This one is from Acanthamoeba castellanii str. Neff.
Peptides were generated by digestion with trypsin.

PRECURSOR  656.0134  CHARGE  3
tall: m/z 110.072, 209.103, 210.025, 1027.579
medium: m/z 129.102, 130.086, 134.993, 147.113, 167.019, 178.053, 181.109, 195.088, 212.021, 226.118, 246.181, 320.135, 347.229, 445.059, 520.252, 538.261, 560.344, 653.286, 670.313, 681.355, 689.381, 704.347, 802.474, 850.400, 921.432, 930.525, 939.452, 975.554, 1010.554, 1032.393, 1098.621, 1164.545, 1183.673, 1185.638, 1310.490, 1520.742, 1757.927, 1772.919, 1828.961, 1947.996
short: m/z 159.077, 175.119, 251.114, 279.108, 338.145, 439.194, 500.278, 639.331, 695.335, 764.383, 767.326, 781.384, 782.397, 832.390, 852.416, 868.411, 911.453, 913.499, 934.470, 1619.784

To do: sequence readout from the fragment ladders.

Taking the precursor at m/z 656.0134 with its charge of 3+, we get a neutral mass of 1965.018 Da.

Stepping through the y ions from the C-terminus, beginning from water plus a proton (19.018):
y1 147.113: +128.095 = K
y2 246.181: +99.068 = V
y3 347.229: +101.048 = T
y5 560.344: +213.115 = a mass that would fit G + R, or N + V
y6 689.381: +129.037 = E
y7 802.474: +113.093 = L/I
y8 930.525: +128.051 = Q
y9 1027.579: +97.054 = P
y10 1098.621: +71.042 = A
y11 1185.638: +87.017 = S
y(n) 1757.927: +572.289 = residues not identified by this step
y(n) 1828.961: +71.034 = A
The whole peptide (MH+) lies 137.06 above the last y ion, matching H

b series, N-terminal end first, starting from the mass of a proton (1.007):
b2 209.103: +208.096 = a mass that would fit A + H
b3 338.145: +129.042 = E
b4 439.194: +101.049 = T
b5 538.261: +99.067 = V
b6 653.286: +115.025 = D
b7 781.384: +128.098 = K
b8 868.411: +87.027 = S
b9 939.452: +71.041 = A
b(n) 1520.742: +581.290 = residues not identified by this step

From b 1520.742, y 560.344 and the neutral mass: 114.05 = N
From b 1520.742, y 347.229 and the neutral mass: 99.06 = V

The assignment is HAETVDKSAPQIENVTVK, and calculation gives its mass as 1965.017 Da. The mass differences alone cannot distinguish L from I.

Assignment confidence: 99%
Explained peaks: 147.11 y1; 246.18 y2; 347.23 y3; 560.34 y5; 689.38 y6; 802.47 y7; 930.53 y8; 1027.58 y9; 1098.62 y10; 1185.64 y11; 1757.93 y16; 1828.96 y17; 209.10 b2; 338.15 b3; 439.19 b4; 538.26 b5; 653.29 b6; 781.38 b7; 868.41 b8; 939.45 b9; 639.33 b12++; 1520.74 b14; 1619.78 b15; 129.10 y1-H2O; 130.09 y1-NH3; 913.50 y8-NH3; 1010.55 y9-NH3; 320.14 b3-H2O; 520.25 b5-H2O; 850.40 b8-H2O; 921.43 b9-H2O; 695.34 b13-NH3++; 852.42 b16-NH3++; 181.11 a2; 911.45 a9; 159.08 SA internal; 226.12 PQ internal; 681.36 PQIENV internal; 110.07 Imm-H